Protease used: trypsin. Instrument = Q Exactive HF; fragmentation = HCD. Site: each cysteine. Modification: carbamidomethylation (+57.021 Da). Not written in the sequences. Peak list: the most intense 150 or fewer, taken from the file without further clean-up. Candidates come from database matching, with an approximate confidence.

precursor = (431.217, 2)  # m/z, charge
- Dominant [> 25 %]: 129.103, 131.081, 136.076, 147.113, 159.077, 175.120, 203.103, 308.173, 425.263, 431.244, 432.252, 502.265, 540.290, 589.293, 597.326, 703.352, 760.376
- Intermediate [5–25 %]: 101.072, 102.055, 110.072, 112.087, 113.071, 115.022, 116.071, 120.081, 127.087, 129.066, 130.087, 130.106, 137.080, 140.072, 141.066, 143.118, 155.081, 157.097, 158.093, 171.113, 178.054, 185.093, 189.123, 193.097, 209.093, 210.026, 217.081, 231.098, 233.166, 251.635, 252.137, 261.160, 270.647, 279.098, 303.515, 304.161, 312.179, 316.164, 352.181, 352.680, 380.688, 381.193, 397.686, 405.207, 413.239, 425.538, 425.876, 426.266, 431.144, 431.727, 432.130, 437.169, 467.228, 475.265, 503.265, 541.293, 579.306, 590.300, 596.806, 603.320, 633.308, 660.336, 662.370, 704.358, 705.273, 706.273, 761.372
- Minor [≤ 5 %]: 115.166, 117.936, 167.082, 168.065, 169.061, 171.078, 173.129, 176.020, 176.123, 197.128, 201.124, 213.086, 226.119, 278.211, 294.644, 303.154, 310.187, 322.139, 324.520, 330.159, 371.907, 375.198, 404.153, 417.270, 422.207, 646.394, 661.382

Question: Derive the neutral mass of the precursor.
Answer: 860.419 Da [(m/z − 1.00728) × 2].

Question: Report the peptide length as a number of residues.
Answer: It contains 7 residues.

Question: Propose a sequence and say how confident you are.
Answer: TGYDLHR
Reliability: secure, 99%

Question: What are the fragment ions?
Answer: 175.120 is y1+, 312.179 is y2+, 425.263 is y3+, 540.290 is y4+, 270.647 is y4++, 703.352 is y5+, 352.181 is y5++, 760.376 is y6+, 380.688 is y6++, 159.077 is b2+, 322.139 is b3+, 437.169 is b4+, 158.093 is y1-NH3+, 141.066 is b2-H2O+, 131.081 is a2+, 422.207 is precursor-H2O++, 110.072 is H immonium, 112.087 is R-NH3 immonium, 136.076 is Y immonium, 137.080 is Y immonium M+1, 176.123 is y1+ M+1, 352.680 is y5++ M+1, 381.193 is y6++ M+1, 426.266 is y3+ M+1, 541.293 is y4+ M+1, 704.358 is y5+ M+1, 761.372 is y6+ M+1

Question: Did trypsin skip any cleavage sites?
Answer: Missed cleavages: none.

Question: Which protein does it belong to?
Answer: DNA polymerase I (polA, A0ABT6TJW2, Cohnella hashimotonis), residues 393 to 399.

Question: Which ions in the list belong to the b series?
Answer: b2, b3 and b4.

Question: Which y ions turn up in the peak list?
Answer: y1, y2, y3, y4, y5 and y6.